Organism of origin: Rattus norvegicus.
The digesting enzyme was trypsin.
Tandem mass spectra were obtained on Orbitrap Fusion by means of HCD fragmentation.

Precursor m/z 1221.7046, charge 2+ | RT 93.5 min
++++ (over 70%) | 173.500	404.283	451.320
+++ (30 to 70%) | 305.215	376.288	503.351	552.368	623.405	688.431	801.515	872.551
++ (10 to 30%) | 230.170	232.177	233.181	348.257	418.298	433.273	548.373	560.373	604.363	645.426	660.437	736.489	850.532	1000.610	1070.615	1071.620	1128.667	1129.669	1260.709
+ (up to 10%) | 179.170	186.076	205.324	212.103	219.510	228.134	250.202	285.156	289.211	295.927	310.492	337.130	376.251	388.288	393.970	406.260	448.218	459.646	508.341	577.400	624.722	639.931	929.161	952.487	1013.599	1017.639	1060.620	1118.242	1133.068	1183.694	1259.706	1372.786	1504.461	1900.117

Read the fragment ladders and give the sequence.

A neutral mass of 2441.395 Da follows from the precursor at m/z 1221.7046 with charge 2+.

y ions: C-terminus first, starting mass water plus a proton (19.018):
y1 451.320: +432.302 = K(+304.21)
y2 552.368: +101.048 = T
y3 623.405: +71.037 = A
y4 736.489: +113.084 = L/I
y5 850.532: +114.043 = N
y6 1013.599: +163.067 = Y
y7 1070.615: +57.016 = G
y8 1183.694: +113.079 = L/I
From the last y ion to the intact peptide (MH+): 1258.71 = unidentified residues

Take a proton (1.007) as the start and read the b series from the N-terminus:
b1 404.283: +403.276 = V with the terminal +304.21
b2 503.351: +99.068 = V
b3 560.373: +57.022 = G
b4 688.431: +128.058 = Q
b5 801.515: +113.084 = L/I
b6 872.551: +71.036 = A
b7 1000.610: +128.059 = Q
b8 1128.667: +128.057 = Q
b9 1259.706: +131.039 = M
b10 1372.786: +113.080 = L/I

The assignment is [TMTpro]-VVGQLAQQMIGYNLATK[TMTpro], and calculation gives its mass as 2441.396 Da. Note that the steps do not separate L from I.

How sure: 99%
Fragment annotation:
ion	m/z
internal NL	228.134
internal VGQ	285.156
tag ion	305.215
a1	376.288
b1	404.283
internal IGYN	448.218
y1	451.320
b2	503.351
y2	552.368
b3	560.373
y3	623.405
a4	660.437
b4	688.431
y4	736.489
b5	801.515
y5	850.532
b6	872.551
b7	1000.610
y6	1013.599
y7	1070.615
y7 isotope	1071.620
b8	1128.667
b8 isotope	1129.669
y8	1183.694
b9	1259.706
b9 isotope	1260.709
b10	1372.786